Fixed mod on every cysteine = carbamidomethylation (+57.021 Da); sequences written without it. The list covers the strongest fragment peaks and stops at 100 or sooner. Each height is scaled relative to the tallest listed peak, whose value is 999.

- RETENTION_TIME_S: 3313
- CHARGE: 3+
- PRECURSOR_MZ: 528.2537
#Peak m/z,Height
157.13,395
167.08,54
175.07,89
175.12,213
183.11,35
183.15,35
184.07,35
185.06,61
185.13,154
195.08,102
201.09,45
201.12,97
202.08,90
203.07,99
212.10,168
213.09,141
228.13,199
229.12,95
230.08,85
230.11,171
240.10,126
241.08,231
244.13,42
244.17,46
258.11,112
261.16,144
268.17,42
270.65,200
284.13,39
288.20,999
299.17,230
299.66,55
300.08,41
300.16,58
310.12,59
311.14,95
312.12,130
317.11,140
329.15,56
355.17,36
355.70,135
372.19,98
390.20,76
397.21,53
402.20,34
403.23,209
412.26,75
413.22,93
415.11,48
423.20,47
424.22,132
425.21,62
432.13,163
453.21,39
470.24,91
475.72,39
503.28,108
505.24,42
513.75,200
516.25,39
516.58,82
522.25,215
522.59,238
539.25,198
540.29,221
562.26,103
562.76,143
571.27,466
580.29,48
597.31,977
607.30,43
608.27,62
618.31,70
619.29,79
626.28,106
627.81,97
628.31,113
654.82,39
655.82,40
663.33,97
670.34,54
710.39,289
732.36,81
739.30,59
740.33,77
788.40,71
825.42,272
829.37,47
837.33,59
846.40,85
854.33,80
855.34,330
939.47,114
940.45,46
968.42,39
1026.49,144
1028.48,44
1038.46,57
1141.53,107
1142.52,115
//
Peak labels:
- y1, 175.12
- y2, 288.20
- y3, 403.23
- y4, 540.29
- y4²⁺, 270.65
- y5, 597.31
- y6, 710.39
- y6²⁺, 355.70
- y7, 825.42
- y7²⁺, 413.22
- y8, 939.47
- y8²⁺, 470.24
- y9, 1026.49
- y9²⁺, 513.75
- y10, 1141.53
- y10²⁺, 571.27
- y11²⁺, 627.81
- y12²⁺, 663.33
- b2, 258.11
- b3, 329.15
- y5-NH3, 580.29
- y9-NH3²⁺, 505.24
- y10-H2O²⁺, 562.26
- y10-NH3²⁺, 562.76
- y11-NH3²⁺, 619.29
- y12-NH3²⁺, 654.82
- b2-H2O, 240.10
- b2-NH3, 241.08
- b3-H2O, 311.14
- b3-NH3, 312.12
- b4-H2O, 424.22
- b5-H2O, 539.25
- b6-H2O, 626.28
- b7-H2O, 740.33
- b8-H2O, 855.34
- a2, 230.11
- precursor-H2O³⁺, 522.25
- precursor-NH3³⁺, 522.59
- int. AL-CO, 157.13
- int. DS-CO, 175.07
- int. SN-H2O, 184.07
- int. DS-H2O, 185.06
- int. AL, 185.13
- int. EA, 201.09
- int. LD-CO, 201.12
- int. SN, 202.08
- int. DS, 203.07
- int. LD, 229.12
- int. ND, 230.08
- int. ALD, 300.16
- int. GHD, 310.12
- int. DSN, 317.11
- int. DLGH, 423.20
- int. DSND, 432.13
- y11²⁺ 13C, 628.31
- y10 13C, 1142.52
What it could be:
- QEALDSNDLGHDLR, probability 0.99
Modifications: none
Intensity explained: 75%
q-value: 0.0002
Protein: SH3 domain-containing protein (RvY_12154-1, A0A1D1VKI9)
Location: 1206-1219
Taxon: Ramazzottius varieornatus
Observed mass: 1581.739 Da
Order taken from the database: Q1-E2

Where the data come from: Species in the dataset: Ramazzottius varieornatus and Hypsibius exemplaris. Sample details: material: storage cells; treatment: starved 48 h. Peptides were generated by digestion with trypsin. Run on Orbitrap Exploris 480, fragmented with HCD.